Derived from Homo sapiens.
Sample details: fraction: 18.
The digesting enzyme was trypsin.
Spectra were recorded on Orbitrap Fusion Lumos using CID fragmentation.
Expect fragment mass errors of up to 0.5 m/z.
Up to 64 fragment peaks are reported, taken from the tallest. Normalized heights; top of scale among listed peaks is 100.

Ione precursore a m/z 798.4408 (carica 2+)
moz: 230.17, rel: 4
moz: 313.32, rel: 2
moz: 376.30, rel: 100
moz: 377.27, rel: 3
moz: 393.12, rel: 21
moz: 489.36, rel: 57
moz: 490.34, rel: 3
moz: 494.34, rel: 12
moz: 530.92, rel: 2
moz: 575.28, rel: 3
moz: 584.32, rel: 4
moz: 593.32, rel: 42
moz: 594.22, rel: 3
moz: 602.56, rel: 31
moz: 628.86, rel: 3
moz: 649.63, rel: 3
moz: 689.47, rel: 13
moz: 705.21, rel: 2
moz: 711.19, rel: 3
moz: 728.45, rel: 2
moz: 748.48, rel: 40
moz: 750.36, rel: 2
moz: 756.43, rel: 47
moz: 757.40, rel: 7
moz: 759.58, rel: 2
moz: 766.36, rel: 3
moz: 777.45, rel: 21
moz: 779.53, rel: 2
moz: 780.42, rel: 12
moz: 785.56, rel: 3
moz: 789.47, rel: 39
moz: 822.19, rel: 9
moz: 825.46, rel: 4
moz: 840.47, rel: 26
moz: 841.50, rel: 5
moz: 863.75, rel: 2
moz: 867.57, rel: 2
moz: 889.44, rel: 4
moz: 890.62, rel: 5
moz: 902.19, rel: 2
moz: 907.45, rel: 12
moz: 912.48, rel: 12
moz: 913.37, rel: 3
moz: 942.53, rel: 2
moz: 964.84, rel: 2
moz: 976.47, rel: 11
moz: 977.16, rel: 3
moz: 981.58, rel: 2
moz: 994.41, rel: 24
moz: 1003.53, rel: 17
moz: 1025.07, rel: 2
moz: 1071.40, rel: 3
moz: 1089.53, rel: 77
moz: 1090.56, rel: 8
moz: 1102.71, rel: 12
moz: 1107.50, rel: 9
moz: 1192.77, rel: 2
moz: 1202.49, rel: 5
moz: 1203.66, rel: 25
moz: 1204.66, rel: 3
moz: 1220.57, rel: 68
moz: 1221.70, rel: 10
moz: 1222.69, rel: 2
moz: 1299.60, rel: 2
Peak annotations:
y1 376.30
y1 iso1 377.27
b1 393.12
y2 489.36
y2 iso1 490.34
b2 494.34
b3-H2O 575.28
b3 593.32
b3 iso1 594.22
y3 or y8²⁺ 602.56
y4 689.47
b4 756.43
b4 iso1 757.40
parent-H2O²⁺ 789.47
y5 840.47
y5 iso1 841.50
b5-H2O 889.44
b5 907.45
b6-H2O 976.47
b6 994.41
y6 1003.53
b7-H2O 1089.53
b7-H2O iso1 1090.56
y7 1102.71
b7 1107.50
b8-H2O 1202.49
y8 1203.66
y8 iso1 1204.66
b8 1220.57
b8 iso1 1221.70
Proposed sequence: [+229.1629]-YTVYC[+47.9847]SLIK[+229.1629] (prob. 90%)
Chemical formula: C67[13C]8H120N12[15N]2O21S; Calculated monoisotopic mass: 1594.8682 Da; Bond coverage: 8 of 8; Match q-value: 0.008; Protein match: Eukaryotic translation initiation factor 3 subunit M (EIF3M, Q7L2H7); Protein's organism: Homo sapiens; Measured neutral mass: 1594.867 Da